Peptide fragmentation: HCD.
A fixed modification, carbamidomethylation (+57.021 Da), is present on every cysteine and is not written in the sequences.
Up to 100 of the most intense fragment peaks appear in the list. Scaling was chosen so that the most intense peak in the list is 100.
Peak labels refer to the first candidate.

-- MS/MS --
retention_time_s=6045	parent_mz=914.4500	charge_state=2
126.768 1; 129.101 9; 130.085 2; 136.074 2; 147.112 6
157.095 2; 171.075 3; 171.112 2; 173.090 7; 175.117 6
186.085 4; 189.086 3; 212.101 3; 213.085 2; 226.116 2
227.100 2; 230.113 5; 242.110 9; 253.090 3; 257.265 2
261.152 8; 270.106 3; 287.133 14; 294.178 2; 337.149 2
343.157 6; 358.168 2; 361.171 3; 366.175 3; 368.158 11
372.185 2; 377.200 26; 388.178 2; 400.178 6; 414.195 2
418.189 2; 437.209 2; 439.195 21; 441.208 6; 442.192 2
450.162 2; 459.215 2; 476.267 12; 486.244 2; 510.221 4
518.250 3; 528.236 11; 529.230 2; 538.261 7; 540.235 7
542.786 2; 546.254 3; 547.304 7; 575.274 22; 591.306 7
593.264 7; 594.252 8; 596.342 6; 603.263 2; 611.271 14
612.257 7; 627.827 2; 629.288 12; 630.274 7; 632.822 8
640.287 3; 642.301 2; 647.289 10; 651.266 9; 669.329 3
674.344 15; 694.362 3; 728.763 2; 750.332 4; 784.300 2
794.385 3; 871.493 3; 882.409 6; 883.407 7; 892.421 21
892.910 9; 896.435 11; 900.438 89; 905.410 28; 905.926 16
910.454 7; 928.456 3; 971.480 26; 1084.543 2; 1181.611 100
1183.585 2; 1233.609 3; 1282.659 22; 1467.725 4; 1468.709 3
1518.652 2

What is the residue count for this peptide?
Its length is 19 residues.

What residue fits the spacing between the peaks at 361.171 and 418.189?
A gap of 57.018 fits glycine (G), residue mass 57.021.

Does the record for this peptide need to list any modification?
No modification to report.

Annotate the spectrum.
y1-H2O+ at 129.10; y1-NH3+ at 130.09; y1+ at 147.11; internal-VG at 157.10; b2-H2O+ at 171.08; internal-TA at 173.09; internal-GQ at 186.09; b2+ at 189.09; internal-QT-H2O at 212.10; internal-PE at 227.10; internal-QT at 230.11; b3-H2O+ at 242.11; y2+ at 261.15; internal-TGQ at 287.13; b4-H2O+ at 343.16; internal-ATGQ at 358.17; b4+ at 361.17; y3-H2O+ at 372.19; internal-TGQT at 388.18; b5-H2O+ at 400.18; b5+ at 418.19; y10++ at 486.24; y5+ at 518.25; b6-H2O+ at 528.24; b6-NH3+ at 529.23; y11++ at 542.79; b6+ at 546.25; y6+ at 575.27; y12++ at 591.31; b7-H2O+ at 629.29; b7-NH3+ at 630.27; y13-H2O++ at 632.82; b7+ at 647.29; y7+ at 674.34; y9-NH3+ at 883.41; y9+ at 900.44; precursor-NH3++ at 905.93; b10-H2O+ at 910.45; b10+ at 928.46; y10+ at 971.48; y11+ at 1084.54; y12+ at 1181.61; y13+ at 1282.66; y15+ at 1467.73

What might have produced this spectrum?
STATGQTPLAPEVGGAENK (high)

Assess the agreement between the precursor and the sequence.
Theory gives m/z 914.4578; the error is then -8.5 ppm.

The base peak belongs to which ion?
At m/z 1181.611 the ion is y12+, which denotes the last 12 residues (PLAPEVGGAENK), charge 1+.

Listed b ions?
b2, b4, b5, b6, b7 and b10.